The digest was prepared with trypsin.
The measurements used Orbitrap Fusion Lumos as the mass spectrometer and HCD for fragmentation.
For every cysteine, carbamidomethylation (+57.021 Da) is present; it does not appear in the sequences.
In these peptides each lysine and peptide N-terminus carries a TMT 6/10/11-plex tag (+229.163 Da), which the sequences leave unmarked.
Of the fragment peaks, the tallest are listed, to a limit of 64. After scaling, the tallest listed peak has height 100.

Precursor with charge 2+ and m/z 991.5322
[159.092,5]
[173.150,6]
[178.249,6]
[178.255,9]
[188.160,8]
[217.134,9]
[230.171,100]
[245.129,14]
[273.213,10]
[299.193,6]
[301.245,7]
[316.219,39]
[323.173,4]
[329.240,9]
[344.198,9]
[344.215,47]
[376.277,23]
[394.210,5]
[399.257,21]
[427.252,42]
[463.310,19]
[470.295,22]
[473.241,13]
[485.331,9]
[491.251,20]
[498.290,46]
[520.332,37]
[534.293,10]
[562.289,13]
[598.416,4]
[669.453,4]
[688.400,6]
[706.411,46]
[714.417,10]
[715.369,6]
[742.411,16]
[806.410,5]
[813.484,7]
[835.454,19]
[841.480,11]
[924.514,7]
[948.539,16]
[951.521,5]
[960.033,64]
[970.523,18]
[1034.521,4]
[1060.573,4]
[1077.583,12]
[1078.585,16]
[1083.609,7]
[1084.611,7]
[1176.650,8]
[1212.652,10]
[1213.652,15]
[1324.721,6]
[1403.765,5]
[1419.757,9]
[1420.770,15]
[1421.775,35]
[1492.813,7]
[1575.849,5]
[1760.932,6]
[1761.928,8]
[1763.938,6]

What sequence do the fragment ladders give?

With a charge of 2+, the precursor at m/z 991.5322 amounts to 1981.050 Da as a neutral molecule.

Here is the y series, read from the C-terminus and starting from water plus a proton (19.018):
y1 376.277: +357.259 = K(+229.16)
y2 463.310: +87.033 = S
y3 520.332: +57.022 = G
y4 706.411: +186.079 = W
y5 835.454: +129.043 = E
y6 948.539: +113.085 = L/I
y7 1077.583: +129.044 = E
y8 1176.650: +99.067 = V
y10 1420.770: +244.120 = a gap (could be F + P, or L/I + M, in either order)
MH+ minus the last y ion: 561.29 = a gap that this step does not resolve

From a start of one proton (1.007), the b ions read from the N-terminal end:
b1 344.215: +343.208 = N with the terminal +229.16
b2 491.251: +147.036 = M(+15.99)
b3 562.289: +71.038 = A
b5 806.410: +244.121 = a gap (could be F + P, or L/I + M, in either order)
b7 1034.521: +228.111 = a gap (could be D + L/I, or E + V, or M + P, in either order)

Partial sequence: NM[+15.9949]A[244.121 Da]VELEWGSK. Mass does not tell L from I, so L stands for either.

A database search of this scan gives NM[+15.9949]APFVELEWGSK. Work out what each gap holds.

The gap of 244.121 is PF, calculated 244.121.
The peptide's calculated mass is 1981.038 Da.

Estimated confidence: secure, 99%
Labelled peaks: Imm-W (159.09), cleaved tag (230.17), a1 (316.22), internal PFV (344.20), b1 (344.22), y1 (376.28), b2-CH4SO (427.25), y2 (463.31), b2-H2O (473.24), b2 (491.25), b3-CH4SO (498.29), y3 (520.33), a3 (534.29), b3 (562.29), y4-H2O (688.40), y4 (706.41), internal PFVELE (715.37), b5-CH4SO (742.41), b5 (806.41), y5 (835.45), b6-CH4SO (841.48), y6 (948.54), b7-CH4SO (970.52), b7 (1034.52), y7 (1077.58), y7+i (1078.59), b8-CH4SO (1083.61), b8-CH4SO+i (1084.61), y8 (1176.65), b9-CH4SO (1212.65), b9-CH4SO+i (1213.65), y10 (1420.77)